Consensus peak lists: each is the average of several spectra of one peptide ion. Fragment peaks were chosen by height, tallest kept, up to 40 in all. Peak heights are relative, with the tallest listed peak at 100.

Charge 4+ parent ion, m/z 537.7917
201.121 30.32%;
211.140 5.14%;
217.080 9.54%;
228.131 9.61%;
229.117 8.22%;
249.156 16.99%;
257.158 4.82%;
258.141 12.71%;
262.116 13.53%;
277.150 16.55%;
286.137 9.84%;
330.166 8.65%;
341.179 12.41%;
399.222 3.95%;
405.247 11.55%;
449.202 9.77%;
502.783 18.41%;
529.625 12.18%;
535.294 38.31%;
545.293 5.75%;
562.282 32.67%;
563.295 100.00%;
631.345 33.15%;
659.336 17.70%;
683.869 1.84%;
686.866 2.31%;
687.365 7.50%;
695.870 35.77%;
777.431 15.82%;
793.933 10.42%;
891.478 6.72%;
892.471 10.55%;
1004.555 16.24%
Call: LYGVEPVESAVLNGGKPGPHK
How sure: strong, 90%
Modifications: none
Molecular formula: C97H154N26O29
Explained intensity: 66%
Protein match: Cysteine synthase (P80608)
Residues: 205-225
Taxon: Zea mays
Fragment ions: y5 535.294; y8 777.431; y9 891.478; y10 1004.555; y10(2+) 502.783; y13(2+) 631.345; y14(2+) 695.870; y16(2+) 793.933; y16(3+) 529.625; b2 277.150; b5 562.282; b6 659.336; y14-H2O(2+) 686.866; a2 249.156; internal-VE-CO 201.121; internal-ES 217.080; internal-LN 228.131; internal-VE 229.117; internal-SAV 258.141; internal-GVE 286.137; internal-YGVE 449.202

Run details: The sample comes from Zea mays. Fragmentation type: CID.